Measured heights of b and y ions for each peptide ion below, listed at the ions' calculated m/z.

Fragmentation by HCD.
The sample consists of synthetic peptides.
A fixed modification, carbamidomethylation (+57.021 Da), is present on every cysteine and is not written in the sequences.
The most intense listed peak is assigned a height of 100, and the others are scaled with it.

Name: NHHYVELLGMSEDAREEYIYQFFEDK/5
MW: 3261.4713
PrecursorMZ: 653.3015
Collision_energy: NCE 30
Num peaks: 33
147.11 19 y1
252.11 21 b2
262.14 41 y2
269.63 2 y4++
276.62 2 b4++
326.15 7 b5++
343.16 8 y5++
389.17 16 b3
390.67 29 b6++
391.18 35 y3
447.22 58 b7++
488.72 11 y7++
503.76 35 b8++
532.27 54 b9++
538.25 61 y4
552.23 15 b4
597.79 10 b10++
641.31 8 b11++
651.30 14 b5
670.97 2 b17+++
685.32 100 y5
763.34 3 b13++
780.34 30 b6
813.38 45 y6
869.41 7 y13++
893.43 36 b7
941.43 16 b16++
976.44 40 y7
1005.95 74 b17++
1034.96 9 y16++
1063.53 13 b9
1087.48 49 b18++
1144.03 13 b19++

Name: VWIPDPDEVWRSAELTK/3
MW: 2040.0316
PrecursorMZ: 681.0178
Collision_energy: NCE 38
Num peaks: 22
147.11 17 y1
248.16 23 y2
286.15 100 b2
361.24 8 y3
399.24 1 b3
490.29 1 y4
545.31 1 y9++
561.32 1 y5
609.83 10 y10++
648.36 4 y6
667.34 1 y11++
715.87 62 y12++
773.38 7 y13++
804.46 4 y7
821.91 14 y14++
878.45 1 y15++
971.49 3 y16++
990.54 12 y8
1089.61 7 y9
1218.65 7 y10
1333.67 4 y11
1430.73 13 y12

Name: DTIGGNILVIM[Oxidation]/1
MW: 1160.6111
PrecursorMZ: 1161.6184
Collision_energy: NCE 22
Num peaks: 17
166.05 2 y1
279.14 7 y2
330.17 1 b3
378.21 5 y3
444.21 1 b5
491.29 29 y4
558.25 8 b6
604.37 9 y5
671.34 44 b7
718.42 3 y6
775.44 4 y7
784.42 51 b8
832.46 13 y8
883.49 100 b9
945.54 5 y9
996.57 56 b10
1046.59 1 y10

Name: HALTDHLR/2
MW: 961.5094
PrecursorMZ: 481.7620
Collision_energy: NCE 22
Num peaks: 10
175.12 26 y1
209.10 75 b2
322.19 6 b3
413.23 7 y7++
423.24 5 b4
425.26 47 y3
538.26 29 b5
641.34 21 y5
754.42 100 y6
825.46 52 y7

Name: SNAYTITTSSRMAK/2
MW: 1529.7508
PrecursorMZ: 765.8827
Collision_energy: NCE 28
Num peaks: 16
147.11 15 y1
202.08 40 b2
273.12 83 b3
436.18 14 b4
537.23 15 b5
548.29 10 y10++
629.83 34 y11++
650.31 9 b6
665.35 23 y12++
679.36 18 y6
780.40 45 y7
881.45 100 y8
994.53 60 y9
1095.58 76 y10
1258.65 23 y11
1384.65 12 b13

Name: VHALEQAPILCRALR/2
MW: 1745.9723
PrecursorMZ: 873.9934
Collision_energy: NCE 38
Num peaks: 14
175.12 51 y1
237.13 100 b2
308.17 94 b3
421.26 8 b4
550.30 21 b5
599.35 11 y10++
678.36 11 b6
755.93 17 y13++
824.46 22 y14++
846.45 14 b8
998.59 13 y8
1069.63 7 y9
1197.69 10 y10
1439.82 9 y12

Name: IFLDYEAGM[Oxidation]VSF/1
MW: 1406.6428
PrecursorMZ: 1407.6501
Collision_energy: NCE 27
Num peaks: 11
261.16 60 b2
374.24 27 b3
489.27 73 b4
627.28 60 y6
652.33 35 b5
756.32 37 y7
781.38 84 b6
852.41 59 b7
909.44 97 b8
1056.47 100 b9
1155.54 22 b10